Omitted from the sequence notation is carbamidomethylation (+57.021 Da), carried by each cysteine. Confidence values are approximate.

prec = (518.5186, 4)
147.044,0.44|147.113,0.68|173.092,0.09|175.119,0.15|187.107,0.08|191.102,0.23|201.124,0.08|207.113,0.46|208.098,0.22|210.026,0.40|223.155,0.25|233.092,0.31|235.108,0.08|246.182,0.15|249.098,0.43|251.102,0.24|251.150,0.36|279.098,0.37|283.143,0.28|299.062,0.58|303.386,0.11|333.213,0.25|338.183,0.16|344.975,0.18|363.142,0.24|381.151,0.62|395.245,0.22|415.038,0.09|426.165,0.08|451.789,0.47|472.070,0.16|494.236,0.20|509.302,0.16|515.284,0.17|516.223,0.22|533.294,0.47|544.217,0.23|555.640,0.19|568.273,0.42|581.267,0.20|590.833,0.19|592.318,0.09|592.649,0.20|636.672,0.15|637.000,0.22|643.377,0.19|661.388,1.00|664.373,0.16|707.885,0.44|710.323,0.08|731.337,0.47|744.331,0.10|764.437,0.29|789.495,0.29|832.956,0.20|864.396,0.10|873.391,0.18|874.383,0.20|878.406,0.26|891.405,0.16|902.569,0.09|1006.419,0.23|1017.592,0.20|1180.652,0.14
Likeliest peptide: YDQHLSFYDLKKAESVK
Probability correct: 99%
PTMs: none
Calculated monoisotopic mass: 2070.0422 Da
Precursor error: +1.5 ppm
Cleavages seen: 15 of 16
Observed mass: 2070.045 Da
Residues whose order the peaks leave open: A13-E14
Peak labels: y1 at 147.113; y2 at 246.182; y3 at 333.213; y5 at 533.294; y6 at 661.388; y7 at 789.495; y7++ at 395.245; y8 at 902.569; y8++ at 451.789; y9 at 1017.592; y9++ at 509.302; y10 at 1180.652; y10++ at 590.833; y11++ at 664.373; y12++ at 707.885; y14++ at 832.956; y14+++ at 555.640; y16+++ at 636.672; b2 at 279.098; b4 at 544.217; b6 at 744.331; b7 at 891.405; y5-H2O at 515.284; y6-H2O at 643.377; b7-H2O at 873.391; b7-NH3 at 874.383; a2 at 251.102; a4 at 516.223; internal-SV at 187.107; internal-LS at 201.124; internal-SF-CO at 207.113; internal-HL-CO at 223.155; internal-SF at 235.108; internal-HL at 251.150; internal-HLS at 338.183; internal-DQH at 381.151; internal-FYD at 426.165; internal-DQHL at 494.236; y16+++ M+1 at 637.000

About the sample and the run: Protease: trypsin. Acquisition: HCD on Q Exactive HF.